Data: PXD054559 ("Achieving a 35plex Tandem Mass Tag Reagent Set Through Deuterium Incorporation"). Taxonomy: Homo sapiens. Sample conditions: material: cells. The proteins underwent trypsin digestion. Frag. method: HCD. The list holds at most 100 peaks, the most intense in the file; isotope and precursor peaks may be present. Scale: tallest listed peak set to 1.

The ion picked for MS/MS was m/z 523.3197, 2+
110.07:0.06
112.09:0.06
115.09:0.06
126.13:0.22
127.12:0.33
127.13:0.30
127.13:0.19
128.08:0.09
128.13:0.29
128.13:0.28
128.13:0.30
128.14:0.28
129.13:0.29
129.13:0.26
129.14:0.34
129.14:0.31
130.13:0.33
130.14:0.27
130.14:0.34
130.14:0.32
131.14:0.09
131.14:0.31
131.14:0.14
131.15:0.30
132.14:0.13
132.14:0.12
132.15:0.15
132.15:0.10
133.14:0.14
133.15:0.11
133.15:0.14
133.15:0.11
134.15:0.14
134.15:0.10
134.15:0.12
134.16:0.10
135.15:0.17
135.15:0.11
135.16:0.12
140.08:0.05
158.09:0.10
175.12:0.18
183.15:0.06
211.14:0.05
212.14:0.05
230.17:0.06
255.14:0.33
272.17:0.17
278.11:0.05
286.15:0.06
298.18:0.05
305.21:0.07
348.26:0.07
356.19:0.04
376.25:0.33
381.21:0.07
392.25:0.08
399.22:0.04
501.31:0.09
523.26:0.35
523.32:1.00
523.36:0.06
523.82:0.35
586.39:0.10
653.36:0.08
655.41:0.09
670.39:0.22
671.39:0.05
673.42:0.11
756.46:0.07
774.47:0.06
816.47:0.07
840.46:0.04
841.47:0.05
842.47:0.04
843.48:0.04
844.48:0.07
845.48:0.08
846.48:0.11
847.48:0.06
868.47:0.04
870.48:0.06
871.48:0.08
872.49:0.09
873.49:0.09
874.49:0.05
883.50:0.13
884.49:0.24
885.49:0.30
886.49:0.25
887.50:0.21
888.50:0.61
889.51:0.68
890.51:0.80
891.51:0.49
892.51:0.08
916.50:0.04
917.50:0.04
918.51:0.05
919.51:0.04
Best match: (tmtpro)-APLSTPR
ID confidence: 99%
Precursor error: -0.4 ppm
Share of listed intensity explained: 64%
Bond coverage: 5 of 6
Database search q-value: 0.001
Source protein: NAD-dependent protein deacetylase sirtuin-2 (SIRT2, Q8IXJ6)
Protein positions: 276-282
Protein's organism: Homo sapiens
Measured neutral mass: 1044.625 Da
Order taken from the database: P2-L3
Peak labels: 112.09 immonium R-NH3, 126.13 reporter ion, 127.12 reporter ion, 127.13 reporter ion, 127.13 reporter ion, 128.13 reporter ion, 128.13 reporter ion, 128.13 reporter ion, 128.14 reporter ion, 129.13 reporter ion, 129.13 reporter ion, 129.14 reporter ion, 129.14 reporter ion, 130.13 reporter ion, 130.14 reporter ion, 130.14 reporter ion, 130.14 reporter ion, 131.14 reporter ion, 131.14 reporter ion, 131.14 reporter ion, 131.15 reporter ion, 132.14 reporter ion, 132.14 reporter ion, 132.15 reporter ion, 132.15 reporter ion, 133.14 reporter ion, 133.15 reporter ion, 133.15 reporter ion, 133.15 reporter ion, 134.15 reporter ion, 134.15 reporter ion, 134.15 reporter ion, 134.16 reporter ion, 135.15 reporter ion, 135.15 reporter ion, 135.16 reporter ion, 158.09 y(1)-NH3, 175.12 y(1), 255.14 y(2)-NH3, 272.17 y(2), 298.18 internal-PLS, 305.21 intact tag, 348.26 a(1), 356.19 y(3)-NH3, 376.25 b(1), 399.22 internal-PLST, 523.32 p++, 523.82 p++ M+1, 586.39 b(3), 653.36 y(6)-NH3, 655.41 b(4)-H2O, 670.39 y(6), 671.39 y(6) M+1, 673.42 b(4), 756.46 b(5)-H2O, 774.47 b(5)